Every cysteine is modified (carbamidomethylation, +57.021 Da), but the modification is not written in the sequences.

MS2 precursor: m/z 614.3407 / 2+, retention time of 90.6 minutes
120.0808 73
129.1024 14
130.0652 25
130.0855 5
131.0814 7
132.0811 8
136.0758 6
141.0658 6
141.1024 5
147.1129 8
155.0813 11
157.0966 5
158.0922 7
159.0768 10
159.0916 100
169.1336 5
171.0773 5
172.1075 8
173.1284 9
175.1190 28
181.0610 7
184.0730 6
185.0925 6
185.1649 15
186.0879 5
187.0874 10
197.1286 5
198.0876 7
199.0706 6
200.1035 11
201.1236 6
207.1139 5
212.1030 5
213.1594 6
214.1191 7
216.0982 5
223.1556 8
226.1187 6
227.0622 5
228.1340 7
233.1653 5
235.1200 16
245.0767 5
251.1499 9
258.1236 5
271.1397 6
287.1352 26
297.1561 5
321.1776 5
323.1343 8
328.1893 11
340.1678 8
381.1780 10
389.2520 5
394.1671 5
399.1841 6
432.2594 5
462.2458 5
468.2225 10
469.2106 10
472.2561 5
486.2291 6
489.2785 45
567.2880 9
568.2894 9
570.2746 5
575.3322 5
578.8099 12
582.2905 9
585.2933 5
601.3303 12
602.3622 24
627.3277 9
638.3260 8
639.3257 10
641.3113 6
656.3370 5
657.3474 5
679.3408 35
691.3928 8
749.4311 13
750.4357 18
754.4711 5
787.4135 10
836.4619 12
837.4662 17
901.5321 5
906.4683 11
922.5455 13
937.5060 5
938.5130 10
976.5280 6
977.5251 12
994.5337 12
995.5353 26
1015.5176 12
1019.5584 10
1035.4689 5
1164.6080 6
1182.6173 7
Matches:
- VIDIWPDLTR (firm)
Mods: none; Calculated mass: 1226.6659 Da; Mass error: +0.8 ppm; Matched intensity: 19%; Backbone bonds with an ion: 6 of 9; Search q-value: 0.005; Order taken from the database: V1-I2, P6-D7, L8-T9
Fragment assignments: y1 = 175.1190 | y3 = 389.2520 | y5 = 601.3303 | y6 = 787.4135 | y8 = 1015.5176 | b2 = 213.1594 | b3 = 328.1893 | y1-NH3 = 158.0922 | a2 = 185.1649 | imm. W = 159.0916

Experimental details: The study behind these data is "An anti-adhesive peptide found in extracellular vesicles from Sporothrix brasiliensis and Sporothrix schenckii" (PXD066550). Biological source: Sporothrix sp. Enzyme: trypsin. The instrument was Orbitrap Exploris 480, and the fragmentation method was HCD.